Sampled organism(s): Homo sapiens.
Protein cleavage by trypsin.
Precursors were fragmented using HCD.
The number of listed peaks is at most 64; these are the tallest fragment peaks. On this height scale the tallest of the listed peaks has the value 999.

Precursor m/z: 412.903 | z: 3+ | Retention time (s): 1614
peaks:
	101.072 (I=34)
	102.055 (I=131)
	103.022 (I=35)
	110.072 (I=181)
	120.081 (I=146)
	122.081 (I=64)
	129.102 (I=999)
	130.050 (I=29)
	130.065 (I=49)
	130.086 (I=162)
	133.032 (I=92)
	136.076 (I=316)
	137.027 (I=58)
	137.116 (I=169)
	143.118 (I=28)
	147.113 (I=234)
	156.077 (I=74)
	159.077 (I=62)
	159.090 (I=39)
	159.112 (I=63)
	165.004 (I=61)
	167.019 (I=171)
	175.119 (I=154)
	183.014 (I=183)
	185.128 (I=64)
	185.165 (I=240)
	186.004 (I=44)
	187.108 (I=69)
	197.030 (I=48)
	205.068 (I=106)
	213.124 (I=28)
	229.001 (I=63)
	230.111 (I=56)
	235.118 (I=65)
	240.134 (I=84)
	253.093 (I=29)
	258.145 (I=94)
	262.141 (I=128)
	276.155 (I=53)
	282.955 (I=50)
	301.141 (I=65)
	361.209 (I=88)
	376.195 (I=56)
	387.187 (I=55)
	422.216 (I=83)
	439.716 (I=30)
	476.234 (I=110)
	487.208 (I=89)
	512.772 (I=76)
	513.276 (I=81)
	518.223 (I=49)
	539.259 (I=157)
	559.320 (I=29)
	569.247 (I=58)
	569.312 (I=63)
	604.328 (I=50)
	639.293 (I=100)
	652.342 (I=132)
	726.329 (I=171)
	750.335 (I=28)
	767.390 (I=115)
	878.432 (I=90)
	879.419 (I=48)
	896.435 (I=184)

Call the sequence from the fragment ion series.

At charge 3+, a precursor m/z of 412.903 gives a neutral mass of 1235.687 Da.

From a start of water plus a proton (19.018), the y ions read from the C-terminal end:
y1 147.113: +128.095 = K
y2 262.141: +115.028 = D
y3 361.209: +99.068 = V
y4 476.234: +115.025 = D
y5 604.328: +128.094 = K
y6 767.390: +163.062 = Y
y7 896.435: +129.045 = E
Gap between the last y ion and the whole peptide (MH+): 340.26 = a gap that this step does not resolve

Sequence with mass gaps: (340.26 Da)EYKDVDK.

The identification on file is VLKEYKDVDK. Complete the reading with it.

- VLK: calculated 340.247, observed 340.26
The whole peptide comes to 1235.676 Da, against 1235.687 measured.

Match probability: 99%
Matched peaks: 129.102 is y_1-H2O; 136.076 is Y immonium; 185.165 is a_2; 147.113 is y_1; 896.435 is y_7; 130.086 is y_1-NH3; 102.055 is E immonium; 262.141 is y_2; 767.390 is y_6; 476.234 is y_4; 878.432 is y_7-H2O; 361.209 is y_3; 513.276 is y_8²⁺ M+1; 512.772 is y_8²⁺; 569.312 is y_9²⁺; 230.111 is y_4-NH3²⁺; 604.328 is y_5; 879.419 is y_7-NH3; 439.716 is y_7-H2O²⁺